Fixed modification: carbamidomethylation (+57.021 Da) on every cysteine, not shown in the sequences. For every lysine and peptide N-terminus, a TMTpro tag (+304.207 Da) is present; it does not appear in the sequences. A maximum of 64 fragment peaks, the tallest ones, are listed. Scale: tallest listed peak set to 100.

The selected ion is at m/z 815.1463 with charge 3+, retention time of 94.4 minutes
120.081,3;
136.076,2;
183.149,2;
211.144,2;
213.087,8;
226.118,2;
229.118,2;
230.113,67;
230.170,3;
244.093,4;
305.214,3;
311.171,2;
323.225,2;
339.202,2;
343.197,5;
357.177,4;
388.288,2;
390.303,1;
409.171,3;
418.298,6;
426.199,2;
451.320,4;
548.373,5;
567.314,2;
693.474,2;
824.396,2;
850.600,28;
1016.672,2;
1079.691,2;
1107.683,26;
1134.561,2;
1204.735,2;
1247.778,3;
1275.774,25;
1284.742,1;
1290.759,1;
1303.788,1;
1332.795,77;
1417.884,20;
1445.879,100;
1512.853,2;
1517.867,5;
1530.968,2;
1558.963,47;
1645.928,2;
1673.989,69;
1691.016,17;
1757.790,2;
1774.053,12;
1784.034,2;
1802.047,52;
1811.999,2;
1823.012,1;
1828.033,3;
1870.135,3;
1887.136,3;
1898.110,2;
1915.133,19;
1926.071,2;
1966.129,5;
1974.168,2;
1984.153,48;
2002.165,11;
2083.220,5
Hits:
1) LKPCPAGIIDQLSVIPN (secure, 99%)
Modified residues: only the fixed ones
Calculated monoisotopic mass: 2442.4165 Da
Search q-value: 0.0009
Source protein: WD repeat-containing protein 7 (Wdr7, Q9ERH3)
Position in protein: 386-402
Residues the ladder does not order: P3-C4, P16-N17
What each peak is:
120.081,3 = none;
136.076,2 = none;
183.149,2 = int. IP-CO;
211.144,2 = int. IP;
213.087,8 = y2-NH3;
226.118,2 = int. PAG;
229.118,2 = int. ID;
230.113,67 = y2;
230.170,3 = none;
244.093,4 = int. DQ;
305.214,3 = cleaved tag;
311.171,2 = none;
323.225,2 = none;
339.202,2 = int. PAGI;
343.197,5 = y3;
357.177,4 = int. IDQ;
388.288,2 = none;
390.303,1 = a1;
409.171,3 = none;
418.298,6 = b1;
426.199,2 = none;
451.320,4 = none;
548.373,5 = none;
567.314,2 = int. PAGIID;
693.474,2 = none;
824.396,2 = none;
850.600,28 = b2;
1016.672,2 = none;
1079.691,2 = a4;
1107.683,26 = b4;
1134.561,2 = none;
1204.735,2 = b5;
1247.778,3 = a6;
1275.774,25 = b6;
1284.742,1 = none;
1290.759,1 = none;
1303.788,1 = none;
1332.795,77 = b7;
1417.884,20 = a8;
1445.879,100 = b8;
1512.853,2 = none;
1517.867,5 = none;
1530.968,2 = a9;
1558.963,47 = b9;
1645.928,2 = none;
1673.989,69 = b10;
1691.016,17 = none;
1757.790,2 = none;
1774.053,12 = a11;
1784.034,2 = b11-H2O;
1802.047,52 = b11;
1811.999,2 = none;
1823.012,1 = none;
1828.033,3 = none;
1870.135,3 = none;
1887.136,3 = a12;
1898.110,2 = b12-NH3;
1915.133,19 = b12;
1926.071,2 = none;
1966.129,5 = none;
1974.168,2 = a13;
1984.153,48 = b13-H2O;
2002.165,11 = b13;
2083.220,5 = b14-H2O

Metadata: Derived from Rattus norvegicus. Hippocampus homogenized in 8 M urea/HEPES by sonication, reduced with TCEP, alkylated with iodoacetamide, trypsin digested; TMTpro labelled, fractionated, phosphopeptides enriched for phospho runs; analysed on Q Exactive HF. Conditions of this sample: material: hippocampus; time: young adult (8 weeks old at start); tmt mix: ethanol gavage and water gavage rats; fraction: 17. The proteins were cleaved with trypsin. Measured on Q Exactive HF.